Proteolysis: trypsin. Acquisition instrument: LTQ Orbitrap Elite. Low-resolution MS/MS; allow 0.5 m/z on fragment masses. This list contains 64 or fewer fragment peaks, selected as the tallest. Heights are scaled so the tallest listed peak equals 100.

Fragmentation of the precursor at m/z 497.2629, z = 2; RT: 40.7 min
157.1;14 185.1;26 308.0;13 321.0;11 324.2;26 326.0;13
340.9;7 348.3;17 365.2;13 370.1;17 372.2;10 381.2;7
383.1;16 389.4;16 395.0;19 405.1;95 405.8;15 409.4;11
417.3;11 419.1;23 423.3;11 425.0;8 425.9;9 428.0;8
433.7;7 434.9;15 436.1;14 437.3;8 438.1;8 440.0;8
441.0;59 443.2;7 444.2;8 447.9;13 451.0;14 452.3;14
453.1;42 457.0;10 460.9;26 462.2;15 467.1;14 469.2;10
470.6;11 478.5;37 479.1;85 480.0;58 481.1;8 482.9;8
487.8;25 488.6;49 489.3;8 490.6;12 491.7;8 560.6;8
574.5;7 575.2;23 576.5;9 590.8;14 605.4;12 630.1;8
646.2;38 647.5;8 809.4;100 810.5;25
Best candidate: AIYAWNQK
Certainty: 0.98
Modified residues: none
Share of listed intensity explained: 35%
Bond coverage: 4 of 7
Assignments:
157.1;14 [a2] 185.1;26 [b2] 308.0;13 [none] 321.0;11 [none] 324.2;26 [none] 326.0;13 [none]
340.9;7 [none] 348.3;17 [b3] 365.2;13 [none] 370.1;17 [none] 372.2;10 [none] 381.2;7 [none]
383.1;16 [none] 389.4;16 [y3] 395.0;19 [none] 405.1;95 [y6^2] 405.8;15 [none] 409.4;11 [none]
417.3;11 [none] 419.1;23 [b4] 423.3;11 [none] 425.0;8 [none] 425.9;9 [none] 428.0;8 [none]
433.7;7 [none] 434.9;15 [none] 436.1;14 [none] 437.3;8 [none] 438.1;8 [none] 440.0;8 [none]
441.0;59 [none] 443.2;7 [none] 444.2;8 [none] 447.9;13 [none] 451.0;14 [none] 452.3;14 [none]
453.1;42 [none] 457.0;10 [none] 460.9;26 [none] 462.2;15 [none] 467.1;14 [none] 469.2;10 [none]
470.6;11 [none] 478.5;37 [none] 479.1;85 [none] 480.0;58 [none] 481.1;8 [none] 482.9;8 [none]
487.8;25 [none] 488.6;49 [prec-H2O^2] 489.3;8 [none] 490.6;12 [none] 491.7;8 [none] 560.6;8 [none]
574.5;7 [none] 575.2;23 [y4] 576.5;9 [none] 590.8;14 [none] 605.4;12 [b5] 630.1;8 [none]
646.2;38 [y5] 647.5;8 [none] 809.4;100 [y6] 810.5;25 [y6 iso1]